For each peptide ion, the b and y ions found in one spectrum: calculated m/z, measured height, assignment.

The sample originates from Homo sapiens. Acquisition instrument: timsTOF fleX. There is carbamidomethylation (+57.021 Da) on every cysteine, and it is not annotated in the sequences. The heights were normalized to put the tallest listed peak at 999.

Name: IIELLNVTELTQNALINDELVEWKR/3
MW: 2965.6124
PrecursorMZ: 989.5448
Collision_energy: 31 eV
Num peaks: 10
356.218 999 b3
469.302 565 b4
537.783 441 y8(2+)
582.386 240 b5
696.429 217 b6
795.497 558 b7
896.545 194 b8
1086.568 232 y18(2+)
1193.124 596 y20(2+)
1249.666 534 y21(2+)

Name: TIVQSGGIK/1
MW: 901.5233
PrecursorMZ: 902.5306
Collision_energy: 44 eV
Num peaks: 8
374.240 753 y4
442.266 117 b4
461.272 337 y5
529.298 739 b5
589.330 765 y6
643.341 467 b7
688.399 999 y7
756.425 337 b8

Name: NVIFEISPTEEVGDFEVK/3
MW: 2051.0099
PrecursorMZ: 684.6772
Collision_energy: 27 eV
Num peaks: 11
603.314 599 b5
625.301 361 y11(2+)
637.319 361 y5
694.341 752 y6
716.398 457 b6
793.409 999 y7
803.430 419 b7
922.452 447 y8
1051.494 419 y9
1152.542 323 y10
1259.615 466 b11

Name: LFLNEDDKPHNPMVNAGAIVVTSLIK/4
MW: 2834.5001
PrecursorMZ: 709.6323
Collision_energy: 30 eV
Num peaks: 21
260.197 161 y2
261.160 144 b2
380.252 331 y7(2+)
436.794 243 y8(2+)
460.313 120 y4
488.287 155 b4
561.361 149 y5
617.329 179 b5
660.429 999 y6
759.497 387 y7
776.367 176 b13(2+)
825.901 264 b14(2+)
872.582 29 y8
882.922 193 b15(2+)
918.441 141 b16(2+)
943.619 114 y9
946.952 390 b17(2+)
982.470 275 b18(2+)
1000.640 149 y10
1039.012 281 b19(2+)
1209.590 231 b10

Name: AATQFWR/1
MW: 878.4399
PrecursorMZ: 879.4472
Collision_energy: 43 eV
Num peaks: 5
361.198 999 y2
508.267 585 y3
636.325 134 y4
705.336 634 b6
808.410 670 y6

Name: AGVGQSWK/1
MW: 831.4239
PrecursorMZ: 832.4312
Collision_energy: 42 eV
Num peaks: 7
413.214 562 b5
420.224 649 y3
500.246 487 b6
548.283 924 y4
605.304 999 y5
686.326 549 b7
761.394 924 y7

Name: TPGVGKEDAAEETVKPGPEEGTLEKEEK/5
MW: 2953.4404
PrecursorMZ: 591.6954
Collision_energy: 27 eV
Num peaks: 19
392.695 892 b8(2+)
405.198 580 y3
428.214 553 b9(2+)
467.248 776 y8(2+)
540.314 464 b6
592.775 776 b12(2+)
643.299 722 b13(2+)
644.817 687 y11(2+)
662.336 419 y5
721.854 999 y13(2+)
775.420 134 y6
785.902 883 y14(2+)
855.421 392 b9
876.467 419 y7
926.458 89 b10
933.489 945 y8
1011.487 544 b20(2+)
1015.002 616 y18(2+)
1184.543 508 b12

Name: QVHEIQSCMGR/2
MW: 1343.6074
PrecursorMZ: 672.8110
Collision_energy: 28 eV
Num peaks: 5
610.244 661 y5
735.378 999 b6
738.302 837 y6
980.429 621 y8
1117.488 635 y9

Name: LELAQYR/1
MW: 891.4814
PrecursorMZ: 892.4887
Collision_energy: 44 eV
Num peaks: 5
356.218 368 b3
537.278 999 y4
555.314 263 b5
650.362 749 y5
718.377 868 b6

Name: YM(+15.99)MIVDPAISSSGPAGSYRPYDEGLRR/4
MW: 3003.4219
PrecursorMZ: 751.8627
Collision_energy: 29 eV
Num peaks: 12
311.106 788 b2
442.146 760 b3
555.231 394 b4
769.326 886 b6
847.424 619 y15(2+)
934.456 844 y17(2+)
937.416 563 b8
977.972 915 y18(2+)
1034.514 999 y19(2+)
1050.500 281 b9
1176.072 732 y22(2+)
1224.564 577 b11

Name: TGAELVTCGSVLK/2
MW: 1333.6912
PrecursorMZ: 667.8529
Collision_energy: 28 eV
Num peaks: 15
359.156 356 b4
472.240 362 b5
503.319 497 y5
571.309 999 b6
663.349 222 y6
672.356 391 b7
764.397 719 y7
832.387 240 b8
863.466 818 y8
889.408 520 b9
976.440 444 b10
976.550 286 y9
1075.509 345 b11
1105.592 129 y10
1188.593 117 b12

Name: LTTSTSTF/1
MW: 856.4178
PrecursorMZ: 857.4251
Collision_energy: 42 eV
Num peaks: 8
316.187 934 b3
403.219 635 b4
455.214 84 y4
504.266 570 b5
591.298 999 b6
643.293 625 y6
692.346 625 b7
744.341 756 y7

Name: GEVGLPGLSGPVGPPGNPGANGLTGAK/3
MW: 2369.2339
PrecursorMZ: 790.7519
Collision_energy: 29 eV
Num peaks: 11
286.140 827 b3
456.245 976 b5
625.828 941 y14(2+)
654.339 792 y15(2+)
723.404 964 b8
752.399 333 y17(2+)
810.436 528 b9
867.457 379 b10
885.479 655 y10
958.005 999 y22(2+)
1120.600 620 b13